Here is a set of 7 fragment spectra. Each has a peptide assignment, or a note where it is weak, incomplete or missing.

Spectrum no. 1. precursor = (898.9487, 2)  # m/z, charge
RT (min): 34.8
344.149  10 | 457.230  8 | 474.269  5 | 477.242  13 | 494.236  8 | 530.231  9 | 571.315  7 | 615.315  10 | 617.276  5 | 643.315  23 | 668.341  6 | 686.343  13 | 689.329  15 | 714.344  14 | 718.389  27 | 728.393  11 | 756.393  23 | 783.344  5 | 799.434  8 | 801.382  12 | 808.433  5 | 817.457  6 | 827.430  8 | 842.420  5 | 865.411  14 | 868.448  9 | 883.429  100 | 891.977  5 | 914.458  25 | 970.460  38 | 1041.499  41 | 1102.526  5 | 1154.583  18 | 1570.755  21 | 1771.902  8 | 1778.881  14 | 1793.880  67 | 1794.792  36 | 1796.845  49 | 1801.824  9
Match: WLDDLLASPPPN[Deamidated]SGSAR - probable
Explained peaks: y9 = 883.429; y11 = 1041.499; y10 = 970.460; b8 = 914.458; b5 = 643.315; b6 = 756.393; y12 = 1154.583; y7 = 689.329; y9-H2O = 865.411; y5 = 477.242; internal-LDD = 344.149; a5 = 615.315; b4 = 530.231; b7 = 827.430; a7 = 799.434; internal-LDDL = 457.230

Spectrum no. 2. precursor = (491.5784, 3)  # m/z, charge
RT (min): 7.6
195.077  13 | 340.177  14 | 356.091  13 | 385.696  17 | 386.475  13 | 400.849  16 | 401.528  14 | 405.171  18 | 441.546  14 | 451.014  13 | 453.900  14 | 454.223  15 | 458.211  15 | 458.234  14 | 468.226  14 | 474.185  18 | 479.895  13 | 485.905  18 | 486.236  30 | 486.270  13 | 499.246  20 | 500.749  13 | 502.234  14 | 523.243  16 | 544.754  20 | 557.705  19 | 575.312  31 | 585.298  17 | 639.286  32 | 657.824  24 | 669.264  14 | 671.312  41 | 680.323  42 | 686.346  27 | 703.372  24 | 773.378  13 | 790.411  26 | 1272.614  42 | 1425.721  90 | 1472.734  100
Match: LSKH[Carbamidomethyl]C[Carbamidomethyl]SQVDSVR - possible or LSK[Carbamidomethyl]HC[Carbamidomethyl]SQVDSVR - unlikely
These differ only in where the modification sits.
Explained peaks (best match): y11 2+ = 680.323; y10 = 1272.614; y11-H2O 2+ = 671.312; y5 = 575.312; precursor-NH3 3+ 13C = 486.236; y6-NH3 = 686.346; y7 = 790.411; y6 = 703.372; b8 2+ = 499.246; precursor-NH3 3+ = 485.905; y4-H2O = 458.234; y7-NH3 = 773.378

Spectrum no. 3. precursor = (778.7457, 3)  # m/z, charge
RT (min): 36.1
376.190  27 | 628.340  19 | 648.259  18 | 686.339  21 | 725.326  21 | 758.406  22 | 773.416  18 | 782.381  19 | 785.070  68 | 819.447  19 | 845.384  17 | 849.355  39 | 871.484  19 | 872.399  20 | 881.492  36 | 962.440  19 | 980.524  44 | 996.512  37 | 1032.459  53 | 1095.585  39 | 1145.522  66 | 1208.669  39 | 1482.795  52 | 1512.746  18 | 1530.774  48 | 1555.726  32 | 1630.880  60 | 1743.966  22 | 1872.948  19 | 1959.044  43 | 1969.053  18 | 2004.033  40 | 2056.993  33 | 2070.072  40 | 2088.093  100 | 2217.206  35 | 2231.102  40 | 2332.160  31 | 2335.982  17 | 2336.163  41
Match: FVETNLFLEEIQIK[Carbamidomethyl]EPAEK - unlikely or FVETNLFLEEIQIKE[Carbamidomethyl]PAEK - unlikely or FVETNLFLEEIQIKEPAE[Carbamidomethyl]K - unlikely
These differ only in where the modification sits.
Explained peaks (best match): y17 = 2088.093; y13 = 1630.880; y16 = 1959.044; y17-H2O = 2070.072; b14 2+ = 881.492; b3 = 376.190; y6 = 758.406; y14 = 1743.966; y7 = 871.484; b15-H2O = 1872.948

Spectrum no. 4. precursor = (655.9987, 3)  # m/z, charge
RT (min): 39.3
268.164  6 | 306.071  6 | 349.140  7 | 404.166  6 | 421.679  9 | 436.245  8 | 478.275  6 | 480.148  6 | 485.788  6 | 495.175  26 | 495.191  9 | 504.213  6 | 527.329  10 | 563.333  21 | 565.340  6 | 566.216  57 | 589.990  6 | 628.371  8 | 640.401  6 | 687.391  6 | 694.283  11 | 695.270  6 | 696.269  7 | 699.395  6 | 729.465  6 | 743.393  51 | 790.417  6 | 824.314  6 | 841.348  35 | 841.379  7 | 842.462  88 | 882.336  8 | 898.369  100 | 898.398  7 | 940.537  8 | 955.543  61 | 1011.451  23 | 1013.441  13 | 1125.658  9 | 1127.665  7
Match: DLK[Carbamidomethyl]ITDVIIGFQAC[Carbamidomethyl]C[Carbamidomethyl]R - unlikely or [Carbamidomethyl]-DLKITDVIIGFQAC[Carbamidomethyl]C[Carbamidomethyl]R - unlikely or D[Carbamidomethyl]LKITDVIIGFQAC[Carbamidomethyl]C[Carbamidomethyl]R - unlikely
These differ only in where the modification sits.
Explained peaks (best match): y7 = 898.369; b7 = 842.462; b8 = 955.543; y4 = 566.216; b6 = 743.393; y6 = 841.348; y3 = 495.175; y8 = 1011.451; b10 2+ = 563.333; y5 = 694.283; b4 = 527.329; b10 = 1125.658; b5 = 628.371; b8 2+ = 478.275; y6-NH3 = 824.314

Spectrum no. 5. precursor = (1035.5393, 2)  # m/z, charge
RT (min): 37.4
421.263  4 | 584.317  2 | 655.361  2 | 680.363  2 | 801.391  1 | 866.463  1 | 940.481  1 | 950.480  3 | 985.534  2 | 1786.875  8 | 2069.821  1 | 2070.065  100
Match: [Carbamidomethyl]-LLHYAGEVTYSVTGFLDK - possible
Explained peaks: precursor = 2070.065; y16 = 1786.875; b3 = 421.263; y17 2+ = 950.480; b5 = 655.361; b4 = 584.317; y6 = 680.363; b8 = 940.481; y8 = 866.463

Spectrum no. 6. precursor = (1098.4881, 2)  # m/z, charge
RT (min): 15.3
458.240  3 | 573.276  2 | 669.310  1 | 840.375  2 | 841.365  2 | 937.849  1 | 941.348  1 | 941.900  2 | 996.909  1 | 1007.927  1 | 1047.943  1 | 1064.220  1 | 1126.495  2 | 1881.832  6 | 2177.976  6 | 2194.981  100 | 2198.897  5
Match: ALEPEEGNPQTEAQEN[Deamidated]GPER - possible
Explained peaks: y4 = 458.240; y17 2+ = 941.900; b8 = 840.375; b6 = 669.310

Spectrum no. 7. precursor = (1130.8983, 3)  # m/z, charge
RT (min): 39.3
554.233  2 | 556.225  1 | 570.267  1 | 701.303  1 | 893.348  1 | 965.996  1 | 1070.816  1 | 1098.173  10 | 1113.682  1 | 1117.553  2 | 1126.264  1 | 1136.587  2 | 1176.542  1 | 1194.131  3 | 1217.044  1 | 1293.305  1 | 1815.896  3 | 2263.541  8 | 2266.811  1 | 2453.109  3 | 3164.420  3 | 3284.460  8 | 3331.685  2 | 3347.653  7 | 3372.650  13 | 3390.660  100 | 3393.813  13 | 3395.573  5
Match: ELGDVLQRPHDPETIDLTLELLDRDC[Carbamidomethyl]N[Deamidated]GR - unlikely
Explained peaks: precursor = 3390.660; b16 = 1815.896; b20 2+ = 1136.587; y7 = 893.348

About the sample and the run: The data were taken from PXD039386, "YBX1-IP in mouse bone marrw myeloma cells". Species sampled: Mus musculus. Proteins interacting with YBX1 were immunoprecipitated from total lysate of mouse bone marrow myeloma cells using a YBX1 antibody and identified by mass spectrometry. The digest was prepared with trypsin. Note that the data were acquired on Q Exactive HF with CID fragmentation.